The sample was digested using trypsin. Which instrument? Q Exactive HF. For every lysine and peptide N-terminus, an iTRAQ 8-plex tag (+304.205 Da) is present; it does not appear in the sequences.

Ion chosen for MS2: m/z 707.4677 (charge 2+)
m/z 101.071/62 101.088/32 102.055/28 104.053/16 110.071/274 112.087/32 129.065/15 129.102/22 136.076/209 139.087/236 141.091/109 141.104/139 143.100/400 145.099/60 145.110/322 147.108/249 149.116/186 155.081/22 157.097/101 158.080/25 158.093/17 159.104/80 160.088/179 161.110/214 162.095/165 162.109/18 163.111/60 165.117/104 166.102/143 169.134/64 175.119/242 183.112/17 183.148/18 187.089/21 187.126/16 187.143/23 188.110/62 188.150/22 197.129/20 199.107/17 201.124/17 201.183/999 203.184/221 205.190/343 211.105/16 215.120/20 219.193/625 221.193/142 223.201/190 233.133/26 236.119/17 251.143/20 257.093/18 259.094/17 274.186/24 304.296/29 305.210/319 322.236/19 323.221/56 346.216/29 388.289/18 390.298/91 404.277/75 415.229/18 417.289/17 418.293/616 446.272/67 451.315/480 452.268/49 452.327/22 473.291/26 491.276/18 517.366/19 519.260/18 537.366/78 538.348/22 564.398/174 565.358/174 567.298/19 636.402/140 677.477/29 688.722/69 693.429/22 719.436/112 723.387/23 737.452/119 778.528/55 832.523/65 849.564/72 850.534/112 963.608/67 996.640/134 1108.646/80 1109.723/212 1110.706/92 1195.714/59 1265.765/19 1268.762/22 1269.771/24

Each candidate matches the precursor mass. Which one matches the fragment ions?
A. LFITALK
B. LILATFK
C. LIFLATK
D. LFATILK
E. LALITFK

D, namely LFATILK. Totals of matched b and y ions: 8 for A, 4 for B, 4 for C, 12 for D and 4 for E.

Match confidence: 99%
Peaks accounted for: y1 +K = 451.315, y2 +L = 564.398, y3 +I = 677.477, y4 +T = 778.528, y5 +A = 849.564, y6 +F = 996.640, b1 +L = 418.293, b2 +F = 565.358, b3 +A = 636.402, b4 +T = 737.452, b5 +I = 850.534, b6 +L = 963.608, b4-H2O = 719.436, b5-H2O = 832.523, a1 = 390.298, a2 = 537.366, intact tag = 305.210